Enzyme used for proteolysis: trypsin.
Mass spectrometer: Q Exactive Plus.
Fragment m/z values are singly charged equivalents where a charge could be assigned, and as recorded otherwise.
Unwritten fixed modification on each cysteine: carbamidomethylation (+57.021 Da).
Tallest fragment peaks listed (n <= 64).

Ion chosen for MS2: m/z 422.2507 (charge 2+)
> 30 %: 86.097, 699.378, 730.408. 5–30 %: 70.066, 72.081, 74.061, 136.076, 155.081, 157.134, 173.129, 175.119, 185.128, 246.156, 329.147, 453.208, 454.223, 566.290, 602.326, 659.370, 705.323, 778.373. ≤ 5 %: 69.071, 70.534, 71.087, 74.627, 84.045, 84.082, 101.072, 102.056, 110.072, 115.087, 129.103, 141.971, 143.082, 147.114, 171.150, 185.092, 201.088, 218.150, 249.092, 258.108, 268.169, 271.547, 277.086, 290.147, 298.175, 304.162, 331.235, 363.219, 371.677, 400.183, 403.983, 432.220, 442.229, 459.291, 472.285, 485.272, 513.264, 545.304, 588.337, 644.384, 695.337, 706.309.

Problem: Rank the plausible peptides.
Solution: IAAEQIAK [99%]

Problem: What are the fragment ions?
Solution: 86.10 immonium L/I, 730.41 y7, 659.37 y6, 157.13 a2, 185.13 b2, 329.15 internal AEQ, 129.10 y1-H2O, 84.05 immonium E-H2O, 459.29 y4, 101.07 immonium Q, 115.09 internal AA-CO, 588.34 y5, 218.15 y2, 201.09 internal AE, 102.06 immonium E, 147.11 y1, 143.08 internal AA, 84.08 immonium K-NH3, 331.24 y3, 485.27 a5, 442.23 internal AEQI, 400.18 internal AAEQ, 513.26 b5, 258.11 internal EQ

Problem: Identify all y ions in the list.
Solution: y1, y2, y3, y4, y5, y6 and y7.

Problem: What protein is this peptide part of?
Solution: Carbamate kinase (arcC, P13982), residues 30 to 37.